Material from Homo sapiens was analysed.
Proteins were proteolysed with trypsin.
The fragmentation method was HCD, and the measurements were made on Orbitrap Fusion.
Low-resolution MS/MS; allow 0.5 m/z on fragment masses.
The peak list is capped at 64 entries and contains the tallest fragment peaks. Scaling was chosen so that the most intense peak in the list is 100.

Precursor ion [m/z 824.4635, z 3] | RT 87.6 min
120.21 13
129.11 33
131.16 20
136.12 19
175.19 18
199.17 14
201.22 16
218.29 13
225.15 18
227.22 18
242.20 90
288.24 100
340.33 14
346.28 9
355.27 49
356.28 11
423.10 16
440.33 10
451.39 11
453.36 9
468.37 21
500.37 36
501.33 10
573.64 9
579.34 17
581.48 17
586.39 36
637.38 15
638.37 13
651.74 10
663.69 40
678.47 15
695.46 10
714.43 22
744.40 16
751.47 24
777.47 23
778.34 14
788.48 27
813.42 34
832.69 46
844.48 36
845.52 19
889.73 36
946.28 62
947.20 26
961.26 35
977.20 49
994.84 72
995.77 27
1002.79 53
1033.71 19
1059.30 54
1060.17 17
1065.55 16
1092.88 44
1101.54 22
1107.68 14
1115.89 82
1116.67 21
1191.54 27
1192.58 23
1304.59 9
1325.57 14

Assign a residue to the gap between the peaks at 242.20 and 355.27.
The interval measures 113.07 and matches leucine or isoleucine (L/I), residue mass 113.08.

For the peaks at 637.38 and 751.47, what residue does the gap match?
Between the peaks lies a gap of 114.09, matching asparagine (N), for which the residue mass is 114.04.

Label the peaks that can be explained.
{"175.19": "y(1)", "288.24": "y(2)", "500.37": "y(4)", "637.38": "y(5)", "751.47": "y(6)", "1065.55": "y(9)", "1325.57": "y(11)", "663.69": "y(11)++", "832.69": "y(14)++", "889.73": "y(15)++", "946.28": "y(16)++", "1002.79": "y(17)++", "1059.30": "y(18)++", "1115.89": "y(19)++", "744.40": "y(19)+++", "242.20": "b(2)", "355.27": "b(3)", "468.37": "b(4)", "581.48": "b(5)", "453.36": "b(8)++", "1092.88": "b(19)++", "225.15": "b(2)-NH3", "451.39": "b(4)-NH3", "440.33": "a(4)", "356.28": "b(3) iso1", "501.33": "y(4) iso1"}

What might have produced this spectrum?
LQLLLLNPLKEMSNINHPDIR, 99%

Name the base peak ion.
Peak m/z 288.24 -> y(2): the last 2 residues (IR), charge 1+.

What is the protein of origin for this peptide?
Protein MON2 homolog (MON2, Q7Z3U7), residues 861 to 881.